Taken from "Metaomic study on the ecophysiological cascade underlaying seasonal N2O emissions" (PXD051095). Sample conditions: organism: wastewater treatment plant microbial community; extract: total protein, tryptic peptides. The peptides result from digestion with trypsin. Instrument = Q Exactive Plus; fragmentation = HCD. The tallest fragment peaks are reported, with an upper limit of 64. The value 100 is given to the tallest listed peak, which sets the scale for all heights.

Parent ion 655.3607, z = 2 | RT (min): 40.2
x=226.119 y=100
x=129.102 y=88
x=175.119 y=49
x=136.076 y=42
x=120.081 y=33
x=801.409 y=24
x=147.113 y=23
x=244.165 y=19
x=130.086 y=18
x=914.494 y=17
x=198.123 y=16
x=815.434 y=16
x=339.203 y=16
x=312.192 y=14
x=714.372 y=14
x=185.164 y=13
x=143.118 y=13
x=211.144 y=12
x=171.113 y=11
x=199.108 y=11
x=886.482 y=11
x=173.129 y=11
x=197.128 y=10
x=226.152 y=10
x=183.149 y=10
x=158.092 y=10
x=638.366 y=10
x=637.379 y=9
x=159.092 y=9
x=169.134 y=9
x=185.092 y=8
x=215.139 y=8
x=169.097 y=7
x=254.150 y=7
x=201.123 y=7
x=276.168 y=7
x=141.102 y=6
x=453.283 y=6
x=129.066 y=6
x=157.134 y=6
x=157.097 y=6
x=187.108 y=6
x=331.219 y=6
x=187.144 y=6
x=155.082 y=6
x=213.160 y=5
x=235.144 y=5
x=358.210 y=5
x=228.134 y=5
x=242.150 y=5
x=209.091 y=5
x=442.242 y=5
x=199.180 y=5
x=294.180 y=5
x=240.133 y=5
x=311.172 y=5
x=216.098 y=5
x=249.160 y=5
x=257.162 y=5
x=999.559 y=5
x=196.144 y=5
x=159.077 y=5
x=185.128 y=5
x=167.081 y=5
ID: GLPQISPSATNPK
Probability correct: 99%
Formula: C57H96N16O19; Calculated monoisotopic mass: 1308.7038 Da; Precursor error: +2.4 ppm; Intensity explained: 28%; Bond coverage: 7 of 12; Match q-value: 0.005; Neutral mass: 1308.707 Da; Cleavage: one end was not made by the enzyme
Fragment assignments:
- y1, 147.113
- y2, 244.165
- y3, 358.210
- y7, 714.372
- y8, 801.409
- y9, 914.494
- b2, 171.113
- y1-H2O, 129.102
- y1-NH3, 130.086
- a2, 143.118